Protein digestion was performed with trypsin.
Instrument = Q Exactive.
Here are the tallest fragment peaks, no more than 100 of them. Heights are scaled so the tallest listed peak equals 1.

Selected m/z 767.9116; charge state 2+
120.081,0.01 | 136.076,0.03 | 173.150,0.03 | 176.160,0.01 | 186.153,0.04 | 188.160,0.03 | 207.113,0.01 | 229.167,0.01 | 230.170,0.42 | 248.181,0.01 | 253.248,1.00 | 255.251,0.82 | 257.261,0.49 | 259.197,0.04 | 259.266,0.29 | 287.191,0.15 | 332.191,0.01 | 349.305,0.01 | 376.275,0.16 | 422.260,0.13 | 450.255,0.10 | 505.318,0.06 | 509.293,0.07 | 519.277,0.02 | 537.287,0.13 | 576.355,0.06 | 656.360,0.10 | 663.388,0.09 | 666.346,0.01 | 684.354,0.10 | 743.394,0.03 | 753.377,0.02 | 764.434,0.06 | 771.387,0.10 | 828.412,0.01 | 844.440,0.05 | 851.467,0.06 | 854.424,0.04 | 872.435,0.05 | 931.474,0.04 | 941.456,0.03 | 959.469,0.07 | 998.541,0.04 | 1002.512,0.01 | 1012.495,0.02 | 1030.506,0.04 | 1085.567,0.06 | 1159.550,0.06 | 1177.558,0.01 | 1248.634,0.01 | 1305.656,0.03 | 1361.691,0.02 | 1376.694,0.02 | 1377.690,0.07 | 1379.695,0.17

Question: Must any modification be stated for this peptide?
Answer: Yes, it carries a TMT 6/10/11-plex tag on the N-terminus and a TMT 6/10/11-plex tag on K10.

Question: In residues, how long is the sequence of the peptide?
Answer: The peptide is 10 residues long.

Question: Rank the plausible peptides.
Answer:
1. (tmt)-GYSFSTSAEK(tmt) | 99%

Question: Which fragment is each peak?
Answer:
- 230.17: tag ion
- 376.28: y(1)
- 287.19: b(1)
- 422.26: a(2)
- 537.29: b(3)
- 684.35: b(4)
- 656.36: a(4)
- 771.39: b(5)
- 450.26: b(2)
- 663.39: y(4)
- 959.47: b(7)
- 509.29: a(3)
- 851.47: y(6)
- 1085.57: y(8)
- 576.36: y(3)
- 1159.55: b(9)
- 505.32: y(2)
- 764.43: y(5)
- 872.44: b(6)
- 844.44: a(6)
- 259.20: a(1)
- 854.42: b(6)-H2O
- 1030.51: b(8)
- 931.47: a(7)
- 998.54: y(7)
- 743.39: a(5)
- 941.46: b(7)-H2O
- 136.08: imm. Y
- 1012.50: b(8)-H2O
- 753.38: b(5)-H2O
- 519.28: b(3)-H2O
- 1002.51: a(8)
- 120.08: imm. F
- 666.35: b(4)-H2O
- 1248.63: y(9)

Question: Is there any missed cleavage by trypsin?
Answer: No.